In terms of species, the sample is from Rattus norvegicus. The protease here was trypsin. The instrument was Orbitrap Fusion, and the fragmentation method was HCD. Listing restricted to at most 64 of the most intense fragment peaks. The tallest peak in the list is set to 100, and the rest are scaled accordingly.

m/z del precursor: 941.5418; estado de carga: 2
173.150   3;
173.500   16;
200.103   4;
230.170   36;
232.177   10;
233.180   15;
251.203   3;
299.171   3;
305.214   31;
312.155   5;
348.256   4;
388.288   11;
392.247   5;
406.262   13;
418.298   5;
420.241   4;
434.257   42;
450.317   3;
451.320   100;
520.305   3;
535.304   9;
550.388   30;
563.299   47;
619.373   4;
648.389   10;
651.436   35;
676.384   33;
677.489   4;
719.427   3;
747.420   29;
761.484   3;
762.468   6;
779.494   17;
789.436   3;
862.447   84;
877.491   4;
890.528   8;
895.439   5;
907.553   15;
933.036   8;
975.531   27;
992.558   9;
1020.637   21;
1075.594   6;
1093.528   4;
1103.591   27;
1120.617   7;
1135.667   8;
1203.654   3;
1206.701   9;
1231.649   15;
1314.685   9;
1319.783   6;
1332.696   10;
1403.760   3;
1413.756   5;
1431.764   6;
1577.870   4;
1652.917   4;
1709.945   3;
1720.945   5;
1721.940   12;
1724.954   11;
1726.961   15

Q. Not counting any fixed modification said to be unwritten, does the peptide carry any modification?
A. Yes, this peptide carries a TMTpro tag on the N-terminus and a TMTpro tag on K11.

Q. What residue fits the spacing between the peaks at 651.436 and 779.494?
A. The observed gap, 128.058, agrees with the residue mass of glutamine (Q), 128.059.

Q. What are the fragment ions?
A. y1 at 451.320 | y2 at 550.388 | y3 at 651.436 | y4 at 779.494 | y5 at 907.553 | y6 at 1020.637 | y7 at 1135.667 | y8 at 1206.701 | y9 at 1319.783 | b1 at 434.257 | b2 at 563.299 | b3 at 676.384 | b4 at 747.420 | b5 at 862.447 | b6 at 975.531 | b7 at 1103.591 | b8 at 1231.649 | b9 at 1332.696 | b10 at 1431.764 | y4-H2O at 761.484 | y4-NH3 at 762.468 | y5-NH3 at 890.528 | b9-H2O at 1314.685 | b10-H2O at 1413.756 | a1 at 406.262 | a2 at 535.304 | a3 at 648.389 | a4 at 719.427 | a7 at 1075.594 | a8 at 1203.654 | parent-NH3^2 at 933.036 | intact tag at 305.214

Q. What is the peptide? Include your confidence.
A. [TMTpro]-EELADLQQTVK[TMTpro]
Confidence in the match: 0.99
Other candidates: none

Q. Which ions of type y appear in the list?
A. y1, y2, y3, y4, y5, y6, y7, y8 and y9.

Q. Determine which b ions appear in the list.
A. b1, b2, b3, b4, b5, b6, b7, b8, b9 and b10.